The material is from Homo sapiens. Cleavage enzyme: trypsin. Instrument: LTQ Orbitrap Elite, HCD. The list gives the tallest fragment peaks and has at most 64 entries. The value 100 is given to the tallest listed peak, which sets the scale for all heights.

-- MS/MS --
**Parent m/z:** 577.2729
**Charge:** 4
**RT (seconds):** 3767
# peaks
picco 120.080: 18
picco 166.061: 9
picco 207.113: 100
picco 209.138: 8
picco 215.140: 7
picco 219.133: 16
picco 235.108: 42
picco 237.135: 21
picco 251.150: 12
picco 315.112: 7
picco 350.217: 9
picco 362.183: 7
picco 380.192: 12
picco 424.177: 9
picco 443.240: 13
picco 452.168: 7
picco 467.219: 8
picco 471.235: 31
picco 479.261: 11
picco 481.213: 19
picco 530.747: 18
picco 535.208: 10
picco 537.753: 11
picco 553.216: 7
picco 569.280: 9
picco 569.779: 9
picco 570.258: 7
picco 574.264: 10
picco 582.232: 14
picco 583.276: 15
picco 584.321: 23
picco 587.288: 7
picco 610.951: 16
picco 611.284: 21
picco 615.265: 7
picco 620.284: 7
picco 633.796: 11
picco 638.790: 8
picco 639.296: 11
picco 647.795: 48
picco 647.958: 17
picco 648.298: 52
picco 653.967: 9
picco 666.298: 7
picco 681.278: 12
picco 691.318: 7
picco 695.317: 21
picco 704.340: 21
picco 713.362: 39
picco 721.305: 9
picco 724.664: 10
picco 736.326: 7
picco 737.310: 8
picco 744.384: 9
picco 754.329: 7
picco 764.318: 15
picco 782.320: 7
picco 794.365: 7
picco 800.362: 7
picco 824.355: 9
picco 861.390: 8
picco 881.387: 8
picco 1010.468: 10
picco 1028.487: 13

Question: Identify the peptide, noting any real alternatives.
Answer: SFVHLEPMSHELPC[Carbamidomethyl]GHTQTV (0.99)

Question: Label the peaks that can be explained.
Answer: a2 at 207.113 | b11²⁺ iso1 at 648.298 | b11²⁺ at 647.795 | b2 at 235.108 | b6 at 713.362 | b4 at 471.235 | b5 at 584.321 | internal VH at 237.135 | internal PMSHEL at 695.317 | b12²⁺ at 704.340 | Imm-F at 120.080 | y2 at 219.133 | b10²⁺ at 583.276 | internal PMSHE at 582.232 | a4 at 443.240 | b9 at 1028.487 | internal HLE at 380.192 | internal HL at 251.150 | internal PC[Carbamidomethyl]GHTQ at 681.278 | internal VHLE at 479.261 | b11-H2O²⁺ iso1 at 639.296 | b9-H2O at 1010.468 | b17³⁺ at 653.967 | internal VHL at 350.217 | b15²⁺ at 861.390 | y8-H2O at 881.387 | internal VH-CO at 209.138 | b11-H2O²⁺ at 638.790 | b16³⁺ at 620.284 | internal HLE-H2O at 362.183 | internal PC[Carbamidomethyl]GHT at 553.216 | internal PC[Carbamidomethyl]GH at 452.168 | internal PC[Carbamidomethyl]G at 315.112

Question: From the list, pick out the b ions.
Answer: b2, b4, b5, b6, b9, b10, b11, b12, b15, b16 and b17.